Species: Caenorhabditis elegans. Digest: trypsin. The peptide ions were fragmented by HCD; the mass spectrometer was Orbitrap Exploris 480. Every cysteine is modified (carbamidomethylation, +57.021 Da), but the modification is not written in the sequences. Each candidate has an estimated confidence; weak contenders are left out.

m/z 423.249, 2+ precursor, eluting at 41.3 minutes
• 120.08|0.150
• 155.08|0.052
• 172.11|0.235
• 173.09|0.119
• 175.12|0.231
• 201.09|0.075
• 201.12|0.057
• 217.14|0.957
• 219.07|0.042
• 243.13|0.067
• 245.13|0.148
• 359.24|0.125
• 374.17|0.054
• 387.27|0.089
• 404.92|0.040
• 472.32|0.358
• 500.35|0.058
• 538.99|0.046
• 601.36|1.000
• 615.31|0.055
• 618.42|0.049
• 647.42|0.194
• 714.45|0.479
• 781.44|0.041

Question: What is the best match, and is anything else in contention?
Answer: MLELLAR
How sure: 99%

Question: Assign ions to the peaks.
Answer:
175.12 y1 +R
359.24 y3 +LA
472.32 y4 +L
601.36 y5 +E
714.45 y6 +L
245.13 b2 +ML
374.17 b3 +E
217.14 a2
243.13 int LE

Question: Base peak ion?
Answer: It is y5 at m/z 601.36: the last 5 residues (ELLAR), charge 1+.

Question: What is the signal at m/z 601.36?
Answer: The signal at m/z 601.36 corresponds to y5, namely the last 5 residues (ELLAR), charge 1+.

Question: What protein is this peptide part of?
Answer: Vacuolar protein sorting-associated protein 29 (vps-29, Q86D99), residues 103 to 109.

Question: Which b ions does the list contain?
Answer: b2 and b3.